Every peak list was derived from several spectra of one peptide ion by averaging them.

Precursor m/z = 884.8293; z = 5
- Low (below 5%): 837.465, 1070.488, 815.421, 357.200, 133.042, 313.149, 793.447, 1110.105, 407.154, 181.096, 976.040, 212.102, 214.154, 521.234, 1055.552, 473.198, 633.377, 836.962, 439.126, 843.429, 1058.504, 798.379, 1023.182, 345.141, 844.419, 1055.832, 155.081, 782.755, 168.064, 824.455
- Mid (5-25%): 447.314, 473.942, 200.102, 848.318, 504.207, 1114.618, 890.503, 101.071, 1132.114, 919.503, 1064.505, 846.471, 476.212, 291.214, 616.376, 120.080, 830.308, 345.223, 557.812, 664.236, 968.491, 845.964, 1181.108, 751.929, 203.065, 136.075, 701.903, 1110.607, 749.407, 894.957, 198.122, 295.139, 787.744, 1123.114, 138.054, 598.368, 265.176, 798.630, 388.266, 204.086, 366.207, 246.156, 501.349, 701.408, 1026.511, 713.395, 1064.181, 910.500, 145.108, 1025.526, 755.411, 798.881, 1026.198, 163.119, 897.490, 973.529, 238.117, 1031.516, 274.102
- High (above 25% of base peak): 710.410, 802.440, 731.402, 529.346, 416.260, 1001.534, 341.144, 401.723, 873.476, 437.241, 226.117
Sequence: [iTRAQ4plex]-TVAISDAAQLPQDYC[Carbamidomethyl]TT[Phospho]PGGTLFSTT[Phospho]PGGTRIIYDRK[iTRAQ4plex] (65%) / [iTRAQ4plex]-TVAISDAAQLPQDYC[Carbamidomethyl]T[Phospho]TPGGTLFSTT[Phospho]PGGTRIIYDRK[iTRAQ4plex] (10%) / [iTRAQ4plex]-TVAISDAAQLPQDY[Phospho]C[Carbamidomethyl]TTPGGTLFSTT[Phospho]PGGTRIIYDRK[iTRAQ4plex] (10%) / [iTRAQ4plex]-TVAISDAAQLPQDYC[Carbamidomethyl]TT[Phospho]PGGTLFS[Phospho]TTPGGTRIIYDRK[iTRAQ4plex] (5%)
Protein match: Eukaryotic translation initiation factor 4E-binding protein 2 (Eif4ebp2, P70445)
Organism: Mus musculus
Marked peaks under the best match:
- y1, 291.214
- y2, 447.314
- y9++, 633.377
- y11++, 710.410
- y11+++, 473.942
- y14++, 894.957
- y15++, 968.491
- y20++, 1181.108
- y20+++, 787.744
- y26+++, 1070.488
- b1, 246.156
- b2, 345.223
- b3, 416.260
- b4, 529.346
- b5, 616.376
- b6, 731.402
- b7, 802.440
- b8, 873.476
- b9, 1001.534
- b10, 1114.618
- y11-H2O++, 701.408
- y11-NH3++, 701.903
- y12-H3PO4++, 751.929
- y14-H3PO4++, 845.964
- y15-H3PO4++, 919.503
- y16-H3PO4++, 976.040
- y20-H3PO4++, 1132.114
- b5-H2O, 598.368
- b6-H2O, 713.395
- a3, 388.266
- a4, 501.349
- a9, 973.529
- int(PG), 155.081
- int(PQ-CO), 198.122
- int(AQ), 200.102
- int(SD), 203.065
- int(PGG), 212.102
- int(PQ), 226.117
- int(SDA), 274.102
- int(PGGT), 313.149
- int(PQD), 341.144
- int(SDAA), 345.141
- int(QDY), 407.154
- int(DYC[Carbamidomethyl]), 439.126
- int(PQDY), 504.207
- int(PQDYC[Carbamidomethyl]), 664.236
- Imm-Q, 101.071
- Imm-F, 120.080
- Imm-C(cam), 133.042
- Imm-Y, 136.075
- whole tag, 145.108
- y14-H3PO4++ M+1, 846.471

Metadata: Taxonomy: Mus musculus. Precursor fragmentation: HCD.